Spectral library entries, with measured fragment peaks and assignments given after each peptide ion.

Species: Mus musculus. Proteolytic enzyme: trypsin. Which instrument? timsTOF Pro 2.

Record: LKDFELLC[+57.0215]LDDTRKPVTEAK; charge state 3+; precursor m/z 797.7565
[235.105 5]
[242.184 4] b_2
[272.121 6]
[274.121 4] int LC[+57.0215]
[339.201 7] b_3-18
[347.188 4] y_3
[357.210 28] b_3
[391.196 4] int KDF
[392.142 16] int DFE
[419.190 15]
[448.236 8] y_4
[476.280 7]
[504.279 13] b_4
[505.225 13] int DFEL
[515.304 37] y_9^2+
[572.817 13] y_10^2+
[618.315 6]
[630.332 6] y_11^2+
[633.325 18] b_5
[644.359 10] y_6
[746.406 14] b_6
[750.396 3]
[754.392 9]
[755.054 14]
[760.037 4]
[760.061 45] y_19^3+
[763.061 4]
[766.891 17] y_13^2+
[767.393 19] y_13^2+ isotope
[771.402 4]
[772.457 4] y_7
[773.463 4]
[783.077 4]
[786.746 5]
[791.756 12] prec-18^3+
[823.432 31] y_14^2+
[823.932 37] y_14^2+ isotope
[859.490 16] b_7
[874.961 7]
[879.973 25] y_15^2+
[880.474 32] y_15^2+ isotope
[880.952 4]
[944.495 35] y_16^2+
[972.514 4] b_16^2+
[1002.488 4] b_8-17
[1008.456 3]
[1009.516 3] y_17-17^2+
[1011.991 5]
[1018.029 29] y_17^2+
[1018.531 45] y_17^2+ isotope
[1029.609 7] y_9
[1066.537 16] y_18-18^2+
[1075.542 100] y_18^2+
[1079.066 5]
[1087.562 5] b_18^2+
[1088.064 11] b_18^2+ isotope
[1123.076 6] b_19^2+
[1123.593 5]
[1139.587 5] y_19^2+
[1140.088 7] y_19^2+ isotope
[1144.624 5] y_10
[1260.671 4]
[1362.664 7] b_11
[1532.782 3] y_13
Assignment confidence: 99%

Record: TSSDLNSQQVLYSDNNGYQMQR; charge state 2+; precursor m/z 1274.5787
[330.160 9]
[391.147 11] b_4
[434.210 17] y_3
[458.219 9]
[488.181 12]
[562.274 21] y_4
[603.257 10]
[618.268 9] b_6
[689.281 8]
[701.329 9]
[706.304 10]
[726.332 11]
[727.344 13]
[760.445 9]
[772.361 8]
[816.355 14]
[833.366 8] b_8
[853.301 9]
[866.395 10]
[896.393 8] y_7
[898.407 13]
[900.405 9]
[900.461 9]
[949.477 8]
[961.415 16] b_9
[963.407 9]
[965.510 9]
[965.970 9]
[996.950 9]
[1006.463 12]
[1010.456 10] y_8
[1012.431 9]
[1024.470 9]
[1060.485 19] b_10
[1061.503 11]
[1080.509 9]
[1125.482 10] y_9
[1126.480 16]
[1146.549 9]
[1155.552 9] b_11-18
[1173.570 11] b_11
[1180.618 100]
[1181.529 9]
[1212.505 39] y_10
[1248.555 8]
[1258.552 14]
[1265.567 15] prec-18^2+
[1266.070 51] prec-17^2+
[1266.554 48]
[1267.037 10]
[1272.755 10]
[1276.487 11]
[1276.698 12]
[1277.134 10]
[1302.614 8]
[1319.631 9] b_12-17
[1337.621 12]
[1339.639 10]
[1357.563 8] y_11-18
[1366.529 12]
[1375.567 34] y_11
[1377.557 9]
[1488.668 13] y_12
[1538.680 8] b_14
Assignment confidence: 99%

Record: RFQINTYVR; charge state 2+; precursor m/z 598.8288
[223.148 11]
[233.163 9]
[259.134 12]
[259.156 7]
[276.163 7]
[304.172 8] b_2
[308.153 6]
[331.173 6]
[344.192 8]
[356.192 7] int QIN
[363.188 6]
[404.237 7] a_3
[439.725 6]
[448.222 8]
[450.223 8]
[517.322 20] a_4
[528.293 7] b_4-17
[538.300 10] y_4
[542.330 6]
[545.319 14] b_4
[549.244 9]
[568.801 14]
[576.811 8]
[576.835 8]
[589.806 7]
[590.315 100] prec-17^2+
[613.263 6]
[621.232 7]
[635.314 11] y_5-17
[638.298 9]
[642.336 16] b_5-17
[643.347 19]
[643.837 7]
[652.347 11] y_5
[659.357 23] b_5
[682.341 6]
[700.392 8]
[707.359 11]
[708.326 7]
[715.386 7]
[732.411 21] a_6
[760.404 45] b_6
[765.420 19] y_6
[790.408 12]
[845.411 8]
[854.422 14]
[855.409 8]
[872.446 26]
[872.487 7]
[880.451 6]
[893.481 35] y_7
[895.472 13] a_7
[896.493 9]
[903.503 10]
[923.483 38] b_7
[936.443 51]
[936.469 8]
[967.506 7]
[986.539 8]
[994.543 49] a_8
[1022.536 20] b_8
[1040.556 43] y_8
[1049.546 8]
[1137.613 16]
Assignment confidence: 99%

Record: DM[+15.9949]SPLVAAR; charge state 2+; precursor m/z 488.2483
[199.074 4]
[211.146 4]
[217.078 10]
[237.119 10]
[247.156 3]
[260.195 3]
[263.066 7] b_2
[263.098 5]
[274.099 6]
[285.126 4]
[305.176 5]
[306.181 8]
[313.700 5] y_6^2+
[317.191 12] y_3
[321.120 8]
[321.150 3]
[327.658 4]
[338.180 17]
[348.213 5] y_7-18^2+
[359.710 3]
[372.188 3]
[378.680 3]
[395.191 4]
[399.225 4]
[406.211 4]
[416.260 13] y_4
[419.700 4]
[421.216 8]
[422.201 8]
[439.227 42]
[525.307 6]
[526.244 7]
[529.295 4]
[529.345 17] y_5
[530.356 4]
[536.244 5]
[537.227 8]
[547.326 6]
[553.302 4]
[554.256 42]
[573.226 3]
[586.324 3]
[603.350 5]
[607.301 4]
[614.345 9]
[626.396 51] y_6
[676.371 7]
[678.327 4]
[683.421 4]
[686.382 11]
[695.418 5] y_7-18
[701.327 21]
[713.427 46] y_7
[725.386 5]
[742.402 5]
[750.380 8]
[758.344 100]
[763.374 4]
[765.360 5]
[789.448 5]
[797.419 5]
[869.378 4]
[870.380 4]
[888.387 5]
Assignment confidence: 99%